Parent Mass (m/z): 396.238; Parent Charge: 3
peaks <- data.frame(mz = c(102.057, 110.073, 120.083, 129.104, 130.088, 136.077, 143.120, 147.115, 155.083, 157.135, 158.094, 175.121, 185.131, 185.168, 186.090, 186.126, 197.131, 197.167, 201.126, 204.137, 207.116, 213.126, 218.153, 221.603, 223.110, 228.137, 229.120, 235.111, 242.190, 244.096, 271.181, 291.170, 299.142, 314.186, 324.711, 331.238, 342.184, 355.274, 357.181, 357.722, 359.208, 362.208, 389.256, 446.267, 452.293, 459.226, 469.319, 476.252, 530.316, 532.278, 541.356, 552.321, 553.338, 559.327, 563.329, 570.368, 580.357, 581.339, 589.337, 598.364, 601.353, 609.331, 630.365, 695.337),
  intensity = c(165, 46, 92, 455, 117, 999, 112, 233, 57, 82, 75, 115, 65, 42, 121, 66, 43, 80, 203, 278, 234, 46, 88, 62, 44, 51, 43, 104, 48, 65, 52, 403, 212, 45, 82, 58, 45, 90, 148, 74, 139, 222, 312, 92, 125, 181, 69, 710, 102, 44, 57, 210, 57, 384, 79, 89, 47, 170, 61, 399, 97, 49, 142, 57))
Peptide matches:
- KIINEINASGK, almost certain
Modifications: none
Matched intensity: 44%
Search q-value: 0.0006
Neutral mass: 1185.692 Da
Annotated peaks: 476.252 [y_5]; 129.104 [y_1-H2O]; 291.170 [y_3]; 598.364 [b_5]; 204.137 [y_2]; 147.115 [y_1]; 362.208 [y_4]; 459.226 [y_5-NH3]; 581.339 [b_5-NH3]; 102.057 [E immonium]; 357.181 [INE internal]; 452.293 [b_4-NH3]; 130.088 [y_1-NH3]; 355.274 [b_3]; 570.368 [a_5]; 469.319 [b_4]; 186.126 [y_2-H2O]; 589.337 [y_6]; 242.190 [b_2]; 580.357 [b_5-H2O]

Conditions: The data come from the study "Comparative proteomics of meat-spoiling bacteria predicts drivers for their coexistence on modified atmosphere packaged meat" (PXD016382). The sample: material: bacterial cells; medium: meat simulation medium; time: exponential growth phase. Proteins were digested with trypsin. Fragmentation: HCD; instrument: Q Exactive HF-X.